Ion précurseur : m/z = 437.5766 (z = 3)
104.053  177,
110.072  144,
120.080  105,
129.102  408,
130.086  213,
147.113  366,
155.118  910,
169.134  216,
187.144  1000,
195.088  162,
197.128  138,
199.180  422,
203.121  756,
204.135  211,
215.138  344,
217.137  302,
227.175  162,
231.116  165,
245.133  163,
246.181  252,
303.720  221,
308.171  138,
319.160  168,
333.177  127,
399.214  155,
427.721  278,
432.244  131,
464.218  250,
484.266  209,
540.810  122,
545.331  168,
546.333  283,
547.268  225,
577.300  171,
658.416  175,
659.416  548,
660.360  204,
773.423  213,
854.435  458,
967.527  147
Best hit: VMLIGHLGDEVK
ID confidence: 99%
Monoisotopic mass: 1309.7064 Da
Precursor mass error: +1.2 ppm
Explained intensity: 40%
Bonds covered: 8 of 11
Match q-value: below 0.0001
Neutral mass: 1309.708 Da
Stretches of unproven order: V1-M2, G8-E10
Assigned peaks:
M immonium: 104.053
H immonium: 110.072
y(1)-H2O: 129.102
y(1)-NH3: 130.086
y(1): 147.113
a(2): 203.121
b(2): 231.116
y(2): 246.181
internal IGH: 308.171
y(7)^2+: 399.214
y(8)^2+: 427.721
y(9)^2+: 484.266
y(10)^2+: 540.810
y(5): 547.268
y(6): 660.360
y(8): 854.435
y(9): 967.527

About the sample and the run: The origin of the sample is Maribacter sp. MAR_2009_72. Digest: trypsin. Instrument = Q Exactive HF; fragmentation = HCD.